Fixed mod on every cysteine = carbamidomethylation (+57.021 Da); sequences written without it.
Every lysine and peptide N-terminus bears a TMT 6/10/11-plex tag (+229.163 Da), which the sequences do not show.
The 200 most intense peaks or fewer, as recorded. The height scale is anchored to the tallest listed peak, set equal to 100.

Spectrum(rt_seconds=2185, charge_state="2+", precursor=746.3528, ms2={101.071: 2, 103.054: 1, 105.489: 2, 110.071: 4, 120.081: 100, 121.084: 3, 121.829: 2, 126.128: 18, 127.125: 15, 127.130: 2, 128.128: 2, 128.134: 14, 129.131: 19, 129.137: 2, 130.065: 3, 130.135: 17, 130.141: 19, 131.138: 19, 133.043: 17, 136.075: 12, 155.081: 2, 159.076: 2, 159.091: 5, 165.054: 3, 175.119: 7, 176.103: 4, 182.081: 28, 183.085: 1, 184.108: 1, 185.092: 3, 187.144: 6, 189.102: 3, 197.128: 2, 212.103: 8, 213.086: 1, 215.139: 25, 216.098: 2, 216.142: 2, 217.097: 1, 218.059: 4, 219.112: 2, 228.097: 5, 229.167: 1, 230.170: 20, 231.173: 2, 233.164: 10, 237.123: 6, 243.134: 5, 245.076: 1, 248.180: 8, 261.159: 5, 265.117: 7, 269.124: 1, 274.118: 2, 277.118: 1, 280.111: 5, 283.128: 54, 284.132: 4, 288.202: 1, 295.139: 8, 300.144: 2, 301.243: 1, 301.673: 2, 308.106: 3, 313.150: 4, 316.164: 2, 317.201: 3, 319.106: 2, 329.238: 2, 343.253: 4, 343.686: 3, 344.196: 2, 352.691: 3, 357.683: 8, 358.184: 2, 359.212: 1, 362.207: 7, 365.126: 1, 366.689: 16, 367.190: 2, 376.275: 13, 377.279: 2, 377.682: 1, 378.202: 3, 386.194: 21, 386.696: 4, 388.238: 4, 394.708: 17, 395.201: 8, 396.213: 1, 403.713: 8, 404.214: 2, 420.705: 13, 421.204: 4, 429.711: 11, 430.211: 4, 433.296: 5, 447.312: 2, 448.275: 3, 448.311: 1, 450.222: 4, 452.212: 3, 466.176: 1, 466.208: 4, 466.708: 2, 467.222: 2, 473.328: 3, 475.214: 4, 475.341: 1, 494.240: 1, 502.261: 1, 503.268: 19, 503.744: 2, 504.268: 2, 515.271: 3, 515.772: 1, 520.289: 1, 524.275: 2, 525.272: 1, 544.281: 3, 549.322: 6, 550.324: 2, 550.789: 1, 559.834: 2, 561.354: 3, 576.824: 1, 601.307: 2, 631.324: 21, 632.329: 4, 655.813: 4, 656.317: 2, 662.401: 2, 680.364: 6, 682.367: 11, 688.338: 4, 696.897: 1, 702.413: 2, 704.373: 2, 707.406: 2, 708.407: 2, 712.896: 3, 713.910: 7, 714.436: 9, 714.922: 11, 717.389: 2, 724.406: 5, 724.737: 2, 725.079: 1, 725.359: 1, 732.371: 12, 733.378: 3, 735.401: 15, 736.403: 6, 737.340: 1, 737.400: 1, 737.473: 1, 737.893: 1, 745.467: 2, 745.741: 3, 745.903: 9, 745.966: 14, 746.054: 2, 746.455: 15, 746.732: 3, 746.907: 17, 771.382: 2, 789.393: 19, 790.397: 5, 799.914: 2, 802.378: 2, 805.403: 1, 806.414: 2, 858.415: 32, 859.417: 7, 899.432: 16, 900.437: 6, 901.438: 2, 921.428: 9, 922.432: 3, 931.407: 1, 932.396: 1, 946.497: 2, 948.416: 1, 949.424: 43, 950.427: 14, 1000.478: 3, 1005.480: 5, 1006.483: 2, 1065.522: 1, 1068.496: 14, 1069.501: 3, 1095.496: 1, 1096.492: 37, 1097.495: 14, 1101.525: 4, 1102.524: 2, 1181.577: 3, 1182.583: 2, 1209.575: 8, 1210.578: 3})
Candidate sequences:
* SADQTGCFITY: 99%
Mods: only the fixed ones
Molecular formula: C62[13C]4H99N14[15N]O22S
Calculated mass: 1490.6914 Da
Precursor error: -0.3 ppm
Matched intensity: 55%
Cleavages seen: 10 of 10
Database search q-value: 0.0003
Measured neutral mass: 1490.691 Da
Annotation:
mz,ion
101.07,imm Q
120.08,imm F
121.08,imm F iso1
126.13,reporter ion
127.13,reporter ion
127.13,reporter ion
128.13,reporter ion
128.13,reporter ion
129.13,reporter ion
129.14,reporter ion
130.14,reporter ion
130.14,reporter ion
131.14,reporter ion
133.04,imm C(cam)
136.08,imm Y
159.08,internal TG
182.08,y1
183.09,y1 iso1
187.14,internal IT-CO
197.13,internal IT-H2O
215.14,internal IT
216.14,internal IT iso1
218.06,internal GC
230.17,whole tag
231.17,whole tag iso1
233.16,internal FI-CO
261.16,internal FI
265.12,y2-H2O
280.11,internal CF-CO
283.13,y2
284.13,y2 iso1
308.11,internal CF
317.20,b1
319.11,internal TGC
344.20,internal FIT-H2O
362.21,internal FIT
365.13,internal GCF
378.20,y3-H2O
388.24,b2
396.21,y3
466.18,internal TGCF
503.27,b3
504.27,b3 iso1
525.27,y4-H2O
631.32,b4
632.33,b4 iso1
704.37,a5
732.37,b5
733.38,b5 iso1
737.34,precursor-H2O(2+)
771.38,b6-H2O
789.39,b6
790.40,b6 iso1
921.43,a7
922.43,a7 iso1
931.41,b7-H2O
932.40,b7-NH3
949.42,b7
950.43,b7 iso1
1068.50,a8
1069.50,a8 iso1
1096.49,b8
1097.50,b8 iso1
1181.58,a9
1182.58,a9 iso1
1209.58,b9
1210.58,b9 iso1

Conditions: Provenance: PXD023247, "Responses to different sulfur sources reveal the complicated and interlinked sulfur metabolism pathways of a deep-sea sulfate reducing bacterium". Taxonomy: Oceanidesulfovibrio marinus. Conditions of this sample: run type: fraction series; strain: CS1; material: cells. Digest: trypsin. How were the spectra acquired? On Q Exactive Plus, using HCD.